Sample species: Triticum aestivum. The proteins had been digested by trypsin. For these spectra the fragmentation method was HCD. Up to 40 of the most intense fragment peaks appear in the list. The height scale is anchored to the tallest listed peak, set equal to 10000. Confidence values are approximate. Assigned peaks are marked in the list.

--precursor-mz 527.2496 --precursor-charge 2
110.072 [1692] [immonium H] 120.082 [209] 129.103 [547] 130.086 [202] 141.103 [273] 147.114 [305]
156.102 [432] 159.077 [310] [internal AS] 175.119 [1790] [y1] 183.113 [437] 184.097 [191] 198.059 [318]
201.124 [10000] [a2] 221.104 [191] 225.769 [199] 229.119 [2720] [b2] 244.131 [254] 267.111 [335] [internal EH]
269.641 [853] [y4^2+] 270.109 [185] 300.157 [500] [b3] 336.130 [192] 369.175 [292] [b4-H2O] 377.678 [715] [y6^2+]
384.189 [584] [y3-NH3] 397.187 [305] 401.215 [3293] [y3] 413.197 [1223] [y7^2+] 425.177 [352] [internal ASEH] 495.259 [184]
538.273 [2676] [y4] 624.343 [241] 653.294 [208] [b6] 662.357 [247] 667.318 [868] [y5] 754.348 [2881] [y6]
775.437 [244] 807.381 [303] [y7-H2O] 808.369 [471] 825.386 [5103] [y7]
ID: DIASEHPER (very strong)
Modifications: none; Molecular formula: C43H68N14O17; Intensity explained: 87%; Cleavages seen: 6 of 8; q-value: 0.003; Measured neutral mass: 1052.485 Da; Residues the ladder does not order: D1-I2, P7-E8